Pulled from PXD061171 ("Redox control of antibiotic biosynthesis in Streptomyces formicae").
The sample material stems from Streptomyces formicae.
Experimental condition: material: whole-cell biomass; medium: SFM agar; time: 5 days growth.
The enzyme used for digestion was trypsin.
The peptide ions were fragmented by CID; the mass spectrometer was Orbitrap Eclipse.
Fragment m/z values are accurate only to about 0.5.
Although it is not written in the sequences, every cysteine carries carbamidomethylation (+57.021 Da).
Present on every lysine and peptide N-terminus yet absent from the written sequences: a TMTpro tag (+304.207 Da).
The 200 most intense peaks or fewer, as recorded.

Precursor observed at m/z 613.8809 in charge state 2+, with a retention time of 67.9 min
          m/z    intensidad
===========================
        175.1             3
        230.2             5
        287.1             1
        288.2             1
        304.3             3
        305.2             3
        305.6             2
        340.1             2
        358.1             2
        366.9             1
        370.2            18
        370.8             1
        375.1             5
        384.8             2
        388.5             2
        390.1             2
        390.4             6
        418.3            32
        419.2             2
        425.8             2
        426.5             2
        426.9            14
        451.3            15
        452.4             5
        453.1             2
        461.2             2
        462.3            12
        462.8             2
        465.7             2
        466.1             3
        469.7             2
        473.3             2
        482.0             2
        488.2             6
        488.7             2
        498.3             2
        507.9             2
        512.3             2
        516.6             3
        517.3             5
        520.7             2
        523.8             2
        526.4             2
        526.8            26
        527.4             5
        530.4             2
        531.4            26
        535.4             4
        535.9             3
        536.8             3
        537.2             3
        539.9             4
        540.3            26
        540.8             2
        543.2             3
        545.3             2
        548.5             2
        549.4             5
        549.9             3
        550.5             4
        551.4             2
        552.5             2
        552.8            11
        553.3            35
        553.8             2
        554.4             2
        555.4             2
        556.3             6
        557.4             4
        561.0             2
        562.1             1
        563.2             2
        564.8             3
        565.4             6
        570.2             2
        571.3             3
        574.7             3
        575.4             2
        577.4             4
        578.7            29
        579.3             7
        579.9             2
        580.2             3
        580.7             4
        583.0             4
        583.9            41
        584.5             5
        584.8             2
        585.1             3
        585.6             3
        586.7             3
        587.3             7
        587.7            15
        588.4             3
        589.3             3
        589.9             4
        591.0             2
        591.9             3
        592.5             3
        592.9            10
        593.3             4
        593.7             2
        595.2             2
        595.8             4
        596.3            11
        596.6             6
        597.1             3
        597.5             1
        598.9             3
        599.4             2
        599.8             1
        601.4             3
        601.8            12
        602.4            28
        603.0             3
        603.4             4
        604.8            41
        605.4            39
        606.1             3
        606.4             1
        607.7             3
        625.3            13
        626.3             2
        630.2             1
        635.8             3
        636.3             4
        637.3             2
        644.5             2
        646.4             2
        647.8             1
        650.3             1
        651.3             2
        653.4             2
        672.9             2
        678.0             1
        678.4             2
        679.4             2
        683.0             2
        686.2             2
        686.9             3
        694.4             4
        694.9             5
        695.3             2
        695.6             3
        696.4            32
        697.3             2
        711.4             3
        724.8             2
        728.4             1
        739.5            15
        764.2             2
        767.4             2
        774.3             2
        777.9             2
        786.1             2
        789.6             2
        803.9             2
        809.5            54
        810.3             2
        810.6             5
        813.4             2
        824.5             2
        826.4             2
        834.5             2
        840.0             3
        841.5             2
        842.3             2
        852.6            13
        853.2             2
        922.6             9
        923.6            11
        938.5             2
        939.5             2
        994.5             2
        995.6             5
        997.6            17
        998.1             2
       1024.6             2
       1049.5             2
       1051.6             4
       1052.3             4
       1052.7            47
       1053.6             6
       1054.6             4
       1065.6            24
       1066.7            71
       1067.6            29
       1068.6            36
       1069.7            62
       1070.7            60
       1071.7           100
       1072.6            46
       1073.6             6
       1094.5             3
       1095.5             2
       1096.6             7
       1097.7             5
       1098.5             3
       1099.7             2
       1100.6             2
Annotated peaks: 175.1 (y1 +R), 304.3 (y2 +E), 375.1 (y3 +A), 625.3 (y5 +HL), 696.4 (y6 +A), 809.5 (y7 +L), 418.3 (b1 +L), 531.4 (b2 +L), 602.4 (b3 +A), 739.5 (b4 +H), 370.2 (b4(2+)), 852.6 (b5 +L), 426.9 (b5(2+)), 923.6 (b6 +A), 462.3 (b6(2+)), 1052.7 (b7 +E), 526.8 (b7(2+)), 679.4 (y6-NH3), 584.5 (b3-H2O), 390.4 (a1), 604.8 (precursor-H2O(2+)), 419.2 (b1 M+1), 626.3 (y5 M+1), 697.3 (y6 M+1), 810.3 (y7 M+1), 1053.6 (b7 M+1)
Putative peptide: LLAHLAER
Conf.: 99%
Modified residues: only the fixed ones
Mass error: +0.4 ppm
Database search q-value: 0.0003
Source protein: Adenosine deaminase (KY5_5817, A0A291QHB6)
Position in protein: 245-252
Residues the ladder does not order: none